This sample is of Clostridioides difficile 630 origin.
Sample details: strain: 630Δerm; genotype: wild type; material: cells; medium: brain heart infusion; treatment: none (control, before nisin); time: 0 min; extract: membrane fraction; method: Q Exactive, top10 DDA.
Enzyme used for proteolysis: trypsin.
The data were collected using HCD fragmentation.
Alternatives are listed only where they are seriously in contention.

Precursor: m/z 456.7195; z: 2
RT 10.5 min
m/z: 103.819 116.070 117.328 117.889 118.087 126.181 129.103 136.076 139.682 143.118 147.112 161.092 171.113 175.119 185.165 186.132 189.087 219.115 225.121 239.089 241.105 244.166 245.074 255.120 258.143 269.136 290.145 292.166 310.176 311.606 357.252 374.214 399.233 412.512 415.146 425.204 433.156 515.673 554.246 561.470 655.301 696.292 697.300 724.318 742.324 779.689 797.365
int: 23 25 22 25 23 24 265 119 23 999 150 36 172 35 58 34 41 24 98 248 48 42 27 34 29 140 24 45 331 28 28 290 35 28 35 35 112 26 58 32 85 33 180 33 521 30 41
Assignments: a2 at 143.118, y6 at 742.324, y2 at 310.176, y1-H2O at 129.103, b2 at 171.113, y1 at 147.112, Imm-Y at 136.076, int(STED) at 433.156, y5 at 655.301, y4 at 554.246, y2-H2O at 292.166, int(ST) at 189.087, int(ST-CO) at 161.092, y3 at 425.204, y6-H2O at 724.318, b3 at 258.143, int(ED) at 245.074
Shortlist: {"GISTEDYK": "99%"}
Modifications: none; Chemical formula: C39H61N9O16; Precursor mass error: +0.9 ppm; Explained intensity: 64%; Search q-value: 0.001; Source protein: Penicillin-binding protein with a N-terminal TonB-box (CD630_11480, Q18B08); Species: Clostridioides difficile; Observed mass: 911.424 Da